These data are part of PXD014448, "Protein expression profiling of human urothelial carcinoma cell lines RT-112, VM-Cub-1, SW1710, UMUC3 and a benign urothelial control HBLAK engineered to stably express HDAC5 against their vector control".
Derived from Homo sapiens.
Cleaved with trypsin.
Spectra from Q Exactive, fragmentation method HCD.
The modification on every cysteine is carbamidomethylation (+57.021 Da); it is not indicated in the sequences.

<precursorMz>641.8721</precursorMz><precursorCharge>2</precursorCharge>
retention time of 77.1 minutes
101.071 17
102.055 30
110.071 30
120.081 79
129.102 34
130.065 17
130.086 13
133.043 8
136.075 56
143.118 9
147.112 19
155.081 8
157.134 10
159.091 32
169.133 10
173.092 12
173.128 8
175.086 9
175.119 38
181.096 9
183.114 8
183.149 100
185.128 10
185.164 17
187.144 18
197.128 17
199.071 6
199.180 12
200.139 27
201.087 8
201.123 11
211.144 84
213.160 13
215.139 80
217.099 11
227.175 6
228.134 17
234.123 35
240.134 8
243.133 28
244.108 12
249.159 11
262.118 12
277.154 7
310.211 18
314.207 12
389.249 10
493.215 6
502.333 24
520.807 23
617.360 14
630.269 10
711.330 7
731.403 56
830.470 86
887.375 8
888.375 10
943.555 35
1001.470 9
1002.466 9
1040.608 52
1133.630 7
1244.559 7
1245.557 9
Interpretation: LEPLVNDLTLR (confident)
Modified residues: none | Monoisotopic mass: 1281.7293 Da | Mass error: +0.3 ppm | Matched intensity: 35% | Bonds covered: 8 of 10 | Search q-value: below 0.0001 | Source protein: Inhibitor of nuclear factor kappa-B kinase-interacting protein (IKBIP, Q70UQ0) | Species: Homo sapiens | Neutral mass: 1281.730 Da | Stretches of unproven order: L1-E2, T9-L10
Assignments:
m/z 102.055: imm. E
m/z 175.119: y1
m/z 215.139: a2
m/z 243.133: b2
m/z 310.211: internal PLV
m/z 389.249: y3
m/z 502.333: y4
m/z 520.807: y9++
m/z 617.360: y5
m/z 731.403: y6
m/z 830.470: y7
m/z 943.555: y8
m/z 1040.608: y9